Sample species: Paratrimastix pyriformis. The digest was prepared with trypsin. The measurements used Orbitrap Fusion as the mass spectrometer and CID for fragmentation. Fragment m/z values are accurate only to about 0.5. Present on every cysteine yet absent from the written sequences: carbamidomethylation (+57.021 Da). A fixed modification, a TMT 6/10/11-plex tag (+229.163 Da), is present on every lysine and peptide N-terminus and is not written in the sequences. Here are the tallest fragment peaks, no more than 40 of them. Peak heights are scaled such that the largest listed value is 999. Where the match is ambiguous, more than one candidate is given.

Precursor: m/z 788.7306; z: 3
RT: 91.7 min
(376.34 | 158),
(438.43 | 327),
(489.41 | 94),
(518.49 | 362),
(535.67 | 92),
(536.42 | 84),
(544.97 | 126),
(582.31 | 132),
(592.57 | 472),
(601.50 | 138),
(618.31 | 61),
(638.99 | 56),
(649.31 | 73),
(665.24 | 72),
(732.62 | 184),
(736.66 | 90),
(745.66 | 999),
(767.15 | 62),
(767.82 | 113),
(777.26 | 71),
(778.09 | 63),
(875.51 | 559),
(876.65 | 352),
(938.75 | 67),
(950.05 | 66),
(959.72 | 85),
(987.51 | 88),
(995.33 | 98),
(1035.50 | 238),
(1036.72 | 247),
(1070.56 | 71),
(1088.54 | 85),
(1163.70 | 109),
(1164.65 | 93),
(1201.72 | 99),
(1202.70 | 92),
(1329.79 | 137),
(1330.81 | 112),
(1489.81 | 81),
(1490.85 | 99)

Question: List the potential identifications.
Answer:
#1 PGCTSPSATLQCPECLK, probability 0.99

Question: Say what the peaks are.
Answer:
ion	m/z
y1 +K	376.34
y2 +L	489.41
y3 +C	649.31
y5 +PE	875.51
y5++	438.43
y6 +C	1035.50
y6++	518.49
y7 +Q	1163.70
y7++	582.31
y8++ +L	638.99
b8	987.51
b9 +T	1088.54
b9++	544.97
b10 +L	1201.72
b10++	601.50
b11 +Q	1329.79
b11++	665.24
b12 +C	1489.81
b12++	745.66
b15++ +PEC	938.75
b16++ +L	995.33
b9-H2O	1070.56
b10-H2O++	592.57
b12-H2O++	736.66
y5 iso1	876.65
y7 iso1	1164.65
b10 iso1	1202.70
b11 iso1	1330.81

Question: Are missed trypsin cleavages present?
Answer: There are none.